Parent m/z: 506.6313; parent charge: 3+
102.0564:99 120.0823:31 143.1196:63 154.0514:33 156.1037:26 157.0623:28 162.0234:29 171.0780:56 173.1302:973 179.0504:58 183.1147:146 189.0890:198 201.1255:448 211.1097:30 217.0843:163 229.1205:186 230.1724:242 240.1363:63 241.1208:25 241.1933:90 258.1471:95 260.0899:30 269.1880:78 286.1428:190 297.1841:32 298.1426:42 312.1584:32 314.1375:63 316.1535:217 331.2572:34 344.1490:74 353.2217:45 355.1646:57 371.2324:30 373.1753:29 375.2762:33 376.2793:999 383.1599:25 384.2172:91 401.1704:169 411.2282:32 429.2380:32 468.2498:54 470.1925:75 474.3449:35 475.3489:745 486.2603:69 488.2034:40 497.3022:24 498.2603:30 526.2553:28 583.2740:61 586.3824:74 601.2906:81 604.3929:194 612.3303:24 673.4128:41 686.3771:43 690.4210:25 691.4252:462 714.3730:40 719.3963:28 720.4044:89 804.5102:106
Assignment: SLDLDGIISEVK[+229.1629]
Confidence: very strong, 99%
Monoisotopic mass: 1516.8551 Da | Explained intensity: 79% | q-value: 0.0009 | Protein: Keratin, type II cytoskeletal 1 (Krt1, P04104) | Protein positions: 352-363 | Observed mass: 1516.872 Da | Residues the ladder does not order: S1-L2, D5-G6
Peak assignments:
102.0564 99 Imm-E
120.0823 31 ?
143.1196 63 ?
154.0514 33 ?
156.1037 26 ?
157.0623 28 ?
162.0234 29 ?
171.0780 56 ?
173.1302 973 a(2)
179.0504 58 ?
183.1147 146 b(2)-H2O
189.0890 198 int SE-CO
201.1255 448 b(2)
211.1097 30 ?
217.0843 163 int SE
229.1205 186 int LD
230.1724 242 whole tag
240.1363 63 ?
241.1208 25 ?
241.1933 90 ?
258.1471 95 ?
260.0899 30 ?
269.1880 78 ?
286.1428 190 int LDG
297.1841 32 ?
298.1426 42 b(3)-H2O
312.1584 32 ?
314.1375 63 ?
316.1535 217 b(3)
331.2572 34 ?
344.1490 74 int DLD
353.2217 45 ?
355.1646 57 ?
371.2324 30 int GIIS
373.1753 29 ?
375.2762 33 ?
376.2793 999 y(1)
383.1599 25 ?
384.2172 91 ?
401.1704 169 int DLDG
411.2282 32 b(4)-H2O
429.2380 32 b(4)
468.2498 54 ?
470.1925 75 ?
474.3449 35 ?
475.3489 745 y(2)
486.2603 69 ?
488.2034 40 ?
497.3022 24 ?
498.2603 30 ?
526.2553 28 b(5)-H2O
583.2740 61 b(6)-H2O
586.3824 74 y(3)-H2O
601.2906 81 b(6)
604.3929 194 y(3)
612.3303 24 ?
673.4128 41 y(4)-H2O
686.3771 43 a(7)
690.4210 25 ?
691.4252 462 y(4)
714.3730 40 b(7)
719.3963 28 ?
720.4044 89 ?
804.5102 106 y(5)

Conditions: The sample: organism: Mus musculus; material: skin; treatment: vehicle (propylene glycol, ethanol, water); time: 1 week; fraction: 4. enzyme=trypsin. Fragment spectra were generated by HCD and measured on Q Exactive.